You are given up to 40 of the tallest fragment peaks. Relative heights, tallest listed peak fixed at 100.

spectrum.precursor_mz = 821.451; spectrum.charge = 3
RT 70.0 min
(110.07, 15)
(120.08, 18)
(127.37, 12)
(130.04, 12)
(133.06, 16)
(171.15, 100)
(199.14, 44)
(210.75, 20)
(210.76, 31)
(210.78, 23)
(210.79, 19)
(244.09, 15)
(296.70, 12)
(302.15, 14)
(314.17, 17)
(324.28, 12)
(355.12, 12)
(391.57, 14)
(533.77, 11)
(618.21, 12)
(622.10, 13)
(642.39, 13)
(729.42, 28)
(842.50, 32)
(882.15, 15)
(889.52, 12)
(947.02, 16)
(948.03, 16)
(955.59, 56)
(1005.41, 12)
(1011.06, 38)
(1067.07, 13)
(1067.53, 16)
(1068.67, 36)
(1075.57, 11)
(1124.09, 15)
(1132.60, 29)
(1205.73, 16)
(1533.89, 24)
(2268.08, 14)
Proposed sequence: VVDQGADMILTNHILLSPVIASR (near certain)
Modifications: none
Intensity explained: 59%
Cleavages seen: 12 of 22
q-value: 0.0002
Protein: Uncharacterized protein LOC116295926 (LOC116295926, A0A6P8I4M2)
Position in protein: 118-140
Observed mass: 2461.331 Da
Peaks accounted for:
ion	m/z
immonium H	110.07
a2	171.15
b2	199.14
int DQ	244.09
b3	314.17
y6	642.39
y7	729.42
y8	842.50
y16 2+	889.52
y17 2+	947.02
y9	955.59
y19 2+	1011.06
y10	1068.67
y21-NH3 2+	1124.09
y21 2+	1132.60
y11	1205.73
y14	1533.89

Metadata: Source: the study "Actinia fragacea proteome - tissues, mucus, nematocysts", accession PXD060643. Sample organism: Actinia fragacea. Conditions of this sample: extract: SDT buffer protein extract, trypsin digest. The protease here was trypsin. Note that the instrument was Q Exactive HF.